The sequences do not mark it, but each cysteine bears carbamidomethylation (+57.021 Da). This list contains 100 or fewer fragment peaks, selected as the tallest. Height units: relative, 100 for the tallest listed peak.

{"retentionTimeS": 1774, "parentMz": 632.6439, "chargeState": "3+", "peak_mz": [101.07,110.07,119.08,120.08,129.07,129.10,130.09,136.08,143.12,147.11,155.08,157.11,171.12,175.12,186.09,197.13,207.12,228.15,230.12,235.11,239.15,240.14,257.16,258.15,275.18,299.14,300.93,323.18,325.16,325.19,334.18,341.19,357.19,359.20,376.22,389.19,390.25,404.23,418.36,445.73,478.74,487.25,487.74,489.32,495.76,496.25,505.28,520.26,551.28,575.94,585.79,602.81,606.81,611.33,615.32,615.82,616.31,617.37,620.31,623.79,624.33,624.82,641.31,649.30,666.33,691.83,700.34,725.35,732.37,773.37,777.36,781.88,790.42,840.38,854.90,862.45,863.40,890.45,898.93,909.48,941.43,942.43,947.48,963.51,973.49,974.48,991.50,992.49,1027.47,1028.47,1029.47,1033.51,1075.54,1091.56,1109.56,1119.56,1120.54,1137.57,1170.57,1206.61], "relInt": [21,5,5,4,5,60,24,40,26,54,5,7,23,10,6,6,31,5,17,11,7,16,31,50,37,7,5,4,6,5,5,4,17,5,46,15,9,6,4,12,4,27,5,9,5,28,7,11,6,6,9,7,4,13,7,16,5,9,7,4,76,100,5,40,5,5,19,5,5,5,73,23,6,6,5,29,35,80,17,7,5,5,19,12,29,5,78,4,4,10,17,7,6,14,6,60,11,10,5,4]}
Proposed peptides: {"VAYYTQHNEGLDDSKR": "99%"}
Chemical formula: C81H122N24O29
Theoretical neutral mass: 1894.8810 Da
Mass error: +15.2 ppm
Matched intensity: 16%
Bonds covered: 11 of 15
Protein: ABC transporter ATP-binding protein (BTBSAS_140015, A0A1D2LAS6)
Protein's organism: Brochothrix thermosphacta
Stretches of unproven order: T5-Q6, N8-E9, G10-L11, S14-K15
Ion assignments:
136.08 Y immonium
143.12 a_2
781.88 y_13++
171.12 b_2
101.07 Q immonium
700.34 y_12++
898.93 y_15++
175.12 y_1
585.79 y_10++
390.25 y_3
1033.51 y_9
505.28 y_4
157.11 y_1-H2O
620.31 y_5
790.42 y_7
575.94 y_14+++
641.31 y_11-NH3++
110.07 H immonium
1170.57 y_10
334.18 b_3
691.83 y_12-NH3++
Looks chimeric with: RAEYEQLTQK [z=2] - y_1 147.11, b_2 228.15, y_2 275.18, b_3 357.19, y_3 376.22, b_4 520.26, y_5 617.37, b_5 649.30, b_6 777.36, b_7 890.45, y_7 909.48, b_8 991.50, y_9 1109.56, b_9 1119.56

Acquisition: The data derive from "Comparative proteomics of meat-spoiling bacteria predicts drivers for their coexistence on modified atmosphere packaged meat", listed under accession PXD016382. The sample: material: bacterial cells; medium: meat simulation medium; time: exponential growth phase. The protein sample was treated with trypsin for digestion. Fragmentation by HCD; spectra measured on Q Exactive HF-X.